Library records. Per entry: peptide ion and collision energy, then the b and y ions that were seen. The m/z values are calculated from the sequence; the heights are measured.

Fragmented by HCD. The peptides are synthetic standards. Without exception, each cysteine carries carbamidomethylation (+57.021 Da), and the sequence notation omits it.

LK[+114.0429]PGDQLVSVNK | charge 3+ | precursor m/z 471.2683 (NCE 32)
147.1128,140 (y1);
261.1557,579 (y2);
273.6659,40 (y5++);
313.1689,50 (b5++);
356.2292,450 (b2);
360.2242,190 (y3);
377.1981,40 (b6++);
433.7402,10 (b7++);
447.2562,999 (y4);
510.3035,20 (b4);
528.7878,100 (y10++);
546.3246,949 (y5);
625.3304,120 (b5);
659.4086,240 (y6);
753.3890,539 (b6);
866.4730,140 (b7);
902.4942,10 (y8);
959.5156,30 (y9)

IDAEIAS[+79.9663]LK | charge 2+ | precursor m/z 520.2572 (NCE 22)
147.1128,60 (y1);
229.1183,769 (b2);
260.1969,50 (y2);
300.1554,170 (b3);
406.2017,70 (y7++);
427.1952,100 (y3);
429.1980,230 (b4);
498.2323,200 (y4);
542.2820,60 (b5);
611.3164,340 (y5);
740.3590,210 (y6);
811.3961,999 (y7);
926.4230,719 (y8)

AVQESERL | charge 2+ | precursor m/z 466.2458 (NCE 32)
132.1019,20 (y1);
171.1128,200 (b2);
252.6425,30 (y4++);
288.2030,140 (y2);
299.1714,40 (b3);
381.1931,20 (y6++);
417.2456,90 (y3);
504.2776,519 (y4);
633.3203,579 (y5);
761.3788,999 (y6);
860.4472,20 (y7)

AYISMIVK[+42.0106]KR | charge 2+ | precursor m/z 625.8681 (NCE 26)
175.1190,80 (y1);
235.1077,549 (b2);
303.2139,70 (y2);
343.2396,30 (y5++);
348.1918,150 (b3);
408.7598,50 (y6++);
435.2238,100 (b4);
452.2758,420 (y7++);
473.3195,170 (y3);
508.8179,739 (y8++);
566.2643,70 (b5);
572.3879,400 (y4);
590.3495,180 (y9++);
679.3484,50 (b6);
685.4719,440 (y5);
778.4167,20 (b7);
816.5124,280 (y6);
903.5444,999 (y7);
948.5223,20 (b8);
1016.6285,320 (y8)

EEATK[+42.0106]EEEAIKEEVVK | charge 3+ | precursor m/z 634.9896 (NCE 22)
147.1128,10 (y1);
259.0925,90 (b2);
330.1296,10 (b3);
366.2185,30 (y6++);
422.7606,20 (y7++);
430.1876,20 (b7++);
458.2791,50 (y8++);
522.8004,70 (y9++);
587.3217,260 (y10++);
603.3348,20 (y5);
651.8430,999 (y11++);
736.8958,799 (y12++);
787.4196,529 (y13++);
822.9382,639 (y14++);
887.4595,40 (y15++)